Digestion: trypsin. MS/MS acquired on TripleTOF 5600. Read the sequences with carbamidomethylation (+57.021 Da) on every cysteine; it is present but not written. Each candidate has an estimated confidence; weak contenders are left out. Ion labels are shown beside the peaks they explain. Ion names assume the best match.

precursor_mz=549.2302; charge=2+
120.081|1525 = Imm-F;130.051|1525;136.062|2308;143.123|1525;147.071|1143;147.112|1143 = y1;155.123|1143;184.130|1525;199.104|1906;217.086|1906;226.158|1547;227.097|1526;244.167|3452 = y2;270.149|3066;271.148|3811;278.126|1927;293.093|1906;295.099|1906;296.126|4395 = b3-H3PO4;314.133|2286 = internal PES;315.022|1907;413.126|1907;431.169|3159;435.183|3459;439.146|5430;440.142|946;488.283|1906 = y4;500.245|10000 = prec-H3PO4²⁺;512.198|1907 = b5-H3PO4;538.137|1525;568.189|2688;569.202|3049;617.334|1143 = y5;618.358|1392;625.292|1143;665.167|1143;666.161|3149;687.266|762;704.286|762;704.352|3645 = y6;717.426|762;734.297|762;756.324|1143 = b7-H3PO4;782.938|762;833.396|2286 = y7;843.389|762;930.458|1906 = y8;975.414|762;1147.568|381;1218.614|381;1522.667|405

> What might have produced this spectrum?
S(ph)PESEPFPK
Estimated probability: 99%
Alternatives: none found

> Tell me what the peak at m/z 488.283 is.
At m/z 488.283: y4, corresponding to the last 4 residues (PFPK), charge 1+.

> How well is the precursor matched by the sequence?
With a calculated m/z of 549.2312, the error comes to -1.8 ppm.

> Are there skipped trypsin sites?
The peptide contains none.

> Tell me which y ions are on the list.
y1, y2, y4, y5, y6, y7 and y8.